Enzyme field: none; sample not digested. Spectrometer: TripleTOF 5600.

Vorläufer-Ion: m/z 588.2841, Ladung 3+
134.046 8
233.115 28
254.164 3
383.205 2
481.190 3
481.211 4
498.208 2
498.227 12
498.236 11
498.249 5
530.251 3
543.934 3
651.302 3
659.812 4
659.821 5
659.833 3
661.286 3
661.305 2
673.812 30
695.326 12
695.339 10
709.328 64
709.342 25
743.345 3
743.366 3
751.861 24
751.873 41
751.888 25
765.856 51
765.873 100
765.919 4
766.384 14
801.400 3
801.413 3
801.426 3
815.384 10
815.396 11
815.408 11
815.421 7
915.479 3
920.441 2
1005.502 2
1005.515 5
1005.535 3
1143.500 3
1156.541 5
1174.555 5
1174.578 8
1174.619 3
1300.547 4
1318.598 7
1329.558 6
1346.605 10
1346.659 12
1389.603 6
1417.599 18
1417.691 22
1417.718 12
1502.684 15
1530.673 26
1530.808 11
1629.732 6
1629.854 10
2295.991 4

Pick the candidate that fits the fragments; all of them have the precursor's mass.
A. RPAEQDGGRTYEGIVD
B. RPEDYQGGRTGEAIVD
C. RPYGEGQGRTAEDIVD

(B)
Matched b and y ions by option: 10 for A, 14 for B and 12 for C.

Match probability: 0.99
Identified fragments:
- 134.046: y(1)
- 233.115: y(2)
- 254.164: b(2)
- 383.205: b(3)
- 481.211: b(4)-NH3
- 498.227: b(4)
- 530.251: b(9)^2+
- 661.286: b(5)
- 673.812: b(12)^2+
- 709.328: b(13)^2+
- 765.873: b(14)^2+
- 766.384: b(14)^2+ isotope
- 815.408: b(15)^2+
- 1143.500: b(10)-NH3
- 1329.558: b(12)-NH3
- 1346.605: b(12)
- 1417.691: b(13)
- 1629.854: b(15)